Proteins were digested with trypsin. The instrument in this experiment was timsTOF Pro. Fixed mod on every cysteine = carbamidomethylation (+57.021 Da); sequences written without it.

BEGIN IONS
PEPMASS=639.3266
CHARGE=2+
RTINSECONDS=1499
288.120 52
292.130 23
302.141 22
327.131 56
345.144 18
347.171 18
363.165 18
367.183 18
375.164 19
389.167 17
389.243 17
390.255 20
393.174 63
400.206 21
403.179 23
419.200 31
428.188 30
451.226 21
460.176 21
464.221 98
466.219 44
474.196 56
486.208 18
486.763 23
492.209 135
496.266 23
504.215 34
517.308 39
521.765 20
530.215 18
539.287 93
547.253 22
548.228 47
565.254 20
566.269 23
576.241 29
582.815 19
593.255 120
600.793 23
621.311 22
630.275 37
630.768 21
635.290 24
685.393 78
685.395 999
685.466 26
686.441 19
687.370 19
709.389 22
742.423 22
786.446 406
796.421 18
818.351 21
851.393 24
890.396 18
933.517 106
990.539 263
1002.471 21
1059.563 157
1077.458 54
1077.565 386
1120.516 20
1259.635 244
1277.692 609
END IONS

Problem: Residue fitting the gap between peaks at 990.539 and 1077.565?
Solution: A residue mass of 87.032, that of serine (S), matches the observed gap of 87.026.

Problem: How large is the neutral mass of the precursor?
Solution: Subtract 1.00728 from the m/z and multiply the result by 2: 1276.639 Da.

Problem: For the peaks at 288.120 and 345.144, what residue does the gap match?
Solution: That is a gap of 57.024, so it matches glycine (G) (residue mass 57.021).

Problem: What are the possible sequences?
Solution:
- AESGFTPAQITR 0.99

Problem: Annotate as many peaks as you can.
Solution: y3 +ITR = 389.24, y4 +Q = 517.31, y6 +PA = 685.40, y7 +T = 786.45, y8 +F = 933.52, y9 +G = 990.54, y10 +S = 1077.57, y10^2+ = 539.29, b3 +AES = 288.12, b4 +G = 345.14, b5 +F = 492.21, b6 +T = 593.26, b10 = 1002.47, y9-H2O^2+ = 486.76, y10-H2O = 1059.56, b4-H2O = 327.13, b5-H2O = 474.20, SGF internal = 292.13, SGFT internal = 393.17

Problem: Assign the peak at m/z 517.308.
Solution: The m/z 517.308 peak is y4, meaning the last 4 residues (QITR), charge 1+.

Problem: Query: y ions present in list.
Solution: y3, y4, y6, y7, y8, y9 and y10.

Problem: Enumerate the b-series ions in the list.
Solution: b3, b4, b5, b6 and b10.

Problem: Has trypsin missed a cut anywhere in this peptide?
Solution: The peptide contains none.